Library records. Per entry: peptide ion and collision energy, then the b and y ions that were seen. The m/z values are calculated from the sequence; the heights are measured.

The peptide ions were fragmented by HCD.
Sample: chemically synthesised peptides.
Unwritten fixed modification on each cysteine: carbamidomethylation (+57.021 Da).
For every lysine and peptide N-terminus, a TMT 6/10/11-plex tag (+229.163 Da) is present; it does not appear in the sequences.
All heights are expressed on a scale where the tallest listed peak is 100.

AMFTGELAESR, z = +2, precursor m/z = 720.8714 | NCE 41
175.119 54 y1
262.151 100 y2
301.207 77 b1
391.194 7 y3
432.248 52 b2
462.231 10 y4
575.315 29 y5
579.316 32 b3
680.364 22 b4
704.357 3 y6
737.385 37 b5
761.379 14 y7
862.427 13 y8
866.428 81 b6
979.512 17 b7
1009.495 12 y9
1050.549 7 b8
1140.535 12 y10
1179.592 3 b9

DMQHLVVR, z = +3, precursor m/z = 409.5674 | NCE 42
175.119 77 y1
274.187 17 y2
312.203 3 y5(2+)
345.197 100 b1
371.181 5 b4(2+)
373.256 38 y3
476.238 40 b2
486.340 33 y4
604.296 28 b3
623.399 6 y5
741.355 1 b4

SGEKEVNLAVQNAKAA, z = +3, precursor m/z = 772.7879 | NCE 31
317.202 3 b1
416.248 3 y6(2+)
430.766 3 b4(2+)
465.782 1 y7(2+)
495.287 22 b5(2+)
503.266 5 b3
518.350 16 y3
544.821 21 b6(2+)
589.387 14 y4
601.843 47 b7(2+)
658.385 59 b8(2+)
693.903 100 b9(2+)
703.430 30 y5
743.438 92 b10(2+)
807.467 22 b11(2+)
831.489 28 y6
864.488 9 b12(2+)
900.007 6 b13(2+)
907.549 2 y13(2+)
930.557 16 y7
1000.581 5 y15(2+)
1001.594 13 y8
1088.635 2 b6
1114.678 3 y9
1202.678 2 b7
1228.721 3 y10
1315.762 1 b8
1327.790 1 y11
1386.799 2 b9
1485.868 1 b10

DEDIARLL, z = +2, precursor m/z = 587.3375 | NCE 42
132.102 5 y1
245.186 8 y2
345.197 16 b1
401.287 8 y3
465.248 23 b6(2+)
472.324 17 y4
521.790 6 b7(2+)
585.408 44 y5
589.267 100 b3
700.435 7 y6
702.351 33 b4
773.388 17 b5
829.478 17 y7

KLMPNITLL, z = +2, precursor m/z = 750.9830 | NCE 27
245.186 5 y2
346.234 2 y3
521.828 10 b5(2+)
578.370 42 b6(2+)
587.428 2 b1
628.894 100 b7(2+)
670.413 7 y6
685.436 90 b8(2+)
700.512 2 b2
831.553 10 b3
1042.648 1 b5
1155.732 4 b6
1256.780 2 b7

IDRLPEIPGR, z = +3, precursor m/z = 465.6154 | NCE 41
165.100 6 y3(2+)
175.119 76 y1
232.140 9 y2
307.695 66 b3(2+)
329.193 97 y3
334.690 11 y6(2+)
343.254 30 b1
364.237 10 b4(2+)
412.763 8 b5(2+)
442.277 79 y4
458.281 64 b2
469.283 32 y8(2+)
477.285 95 b6(2+)
526.796 6 y9(2+)
533.827 9 b7(2+)
571.320 32 y5
582.353 3 b8(2+)
610.864 7 b9(2+)
614.382 4 b3
668.373 100 y6
781.457 23 y7
953.562 11 b6

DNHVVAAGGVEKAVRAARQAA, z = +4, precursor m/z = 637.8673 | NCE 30
298.653 91 b3(2+)
345.197 9 b1
348.187 100 b4(2+)
397.722 45 b5(2+)
424.268 10 y10(3+)
433.240 40 b6(2+)
459.240 10 b2
468.759 10 b7(2+)
497.269 4 b8(2+)
519.312 2 y13(3+)
525.780 2 b9(2+)
538.320 2 y14(3+)
561.999 2 y15(3+)
575.314 1 b10(2+)
585.678 2 y16(3+)
587.326 3 y6
596.299 58 b3
618.701 15 y17(3+)
635.899 5 y10(2+)
651.723 15 y18(3+)
654.714 2 b15(3+)
695.367 7 b4
697.410 2 y19(3+)
700.420 3 y11(2+)
735.424 4 y20(3+)
749.954 2 y12(2+)
778.465 8 y13(2+)
806.976 32 y14(2+)
842.495 30 y8
878.013 59 y16(2+)
927.547 58 y17(2+)
977.081 3 y18(2+)

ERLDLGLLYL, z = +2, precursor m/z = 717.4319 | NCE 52
132.102 14 y1
295.165 22 y2
359.213 58 b1
428.758 17 b5(2+)
457.269 64 b6(2+)
513.811 6 b7(2+)
515.314 36 b2
628.398 19 b3
743.425 100 b4
856.509 19 b5
913.530 44 b6
1026.615 6 b7

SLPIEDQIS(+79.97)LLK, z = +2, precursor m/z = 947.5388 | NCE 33
317.202 41 b1
376.276 76 y1
430.286 100 b2
489.360 20 y2
602.444 20 y3
640.423 15 b4
769.466 21 b5
789.441 6 y11(2+)
884.493 60 b6
1012.551 9 b7
1125.612 14 y7
1464.791 6 y10

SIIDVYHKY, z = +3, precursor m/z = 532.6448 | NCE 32
317.202 3 b1
338.703 44 y3(2+)
420.234 15 y4(2+)
430.286 12 b2
469.768 18 y5(2+)
527.282 2 y6(2+)
529.298 15 b7(2+)
539.339 70 y2
543.370 8 b3
583.824 1 y7(2+)
640.366 2 y8(2+)
658.397 100 b4
676.398 46 y3
757.466 53 b5
839.461 11 y4
920.529 37 b6
938.530 1 y5
1053.557 2 y6

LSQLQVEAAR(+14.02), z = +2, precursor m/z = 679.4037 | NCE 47
189.135 100 y1
260.172 8 y2
331.209 33 y3
343.254 38 b1
430.286 39 b2
460.251 5 y4
558.345 97 b3
671.429 49 b4
687.378 6 y6
799.488 49 b5
898.556 10 b6
928.521 3 y8
1015.553 11 y9
1027.599 7 b7

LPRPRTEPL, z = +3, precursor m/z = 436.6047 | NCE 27
132.102 5 y1
229.155 100 y2
298.708 64 b3(2+)
343.254 21 b1
425.285 8 b5(2+)
483.280 10 y8(2+)
540.330 36 b7(2+)
712.399 28 y6